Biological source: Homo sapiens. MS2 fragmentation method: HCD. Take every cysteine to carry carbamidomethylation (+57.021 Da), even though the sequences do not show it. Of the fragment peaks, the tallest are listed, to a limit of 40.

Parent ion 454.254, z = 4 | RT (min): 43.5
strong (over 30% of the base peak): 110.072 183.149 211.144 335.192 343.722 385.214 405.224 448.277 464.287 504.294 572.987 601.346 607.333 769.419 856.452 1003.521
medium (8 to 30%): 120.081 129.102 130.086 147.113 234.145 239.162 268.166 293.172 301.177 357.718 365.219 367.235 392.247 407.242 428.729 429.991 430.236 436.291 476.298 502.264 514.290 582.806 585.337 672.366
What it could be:
1) PPGLVHPLFSPSHLTSK - high, 99%
Mods: none
Monoisotopic mass: 1812.9887 Da
Share of listed intensity explained: 87%
Protein: Myocyte-specific enhancer factor 2B (MEF2B, Q02080)
Residues: 179-195
Organism: Homo sapiens
Measured neutral mass: 1812.987 Da
Order not shown by the fragments: P2-L4, P7-L8
Explained peaks: 110.072 is immonium H, 120.081 is immonium F, 129.102 is y1-H2O+, 130.086 is y1-NH3+, 147.113 is y1+, 183.149 is internal PL-CO, 211.144 is internal PL, 234.145 is y2+, 268.166 is internal PGL, 293.172 is y5++, 301.177 is b6++, 335.192 is y3+, 365.219 is b4+, 367.235 is internal PGLV, 385.214 is y7++, 405.224 is y11+++, 407.242 is internal GLVH, 428.729 is y8++, 429.991 is y16++++, 436.291 is a5+, 448.277 is y4+, 464.287 is b5+, 502.264 is y9++, 504.294 is internal PGLVH, 514.290 is b10-H2O++, 572.987 is y16+++, 585.337 is y5+, 601.346 is b6+, 607.333 is y11++, 672.366 is y6+, 769.419 is y7+, 856.452 is y8+, 1003.521 is y9+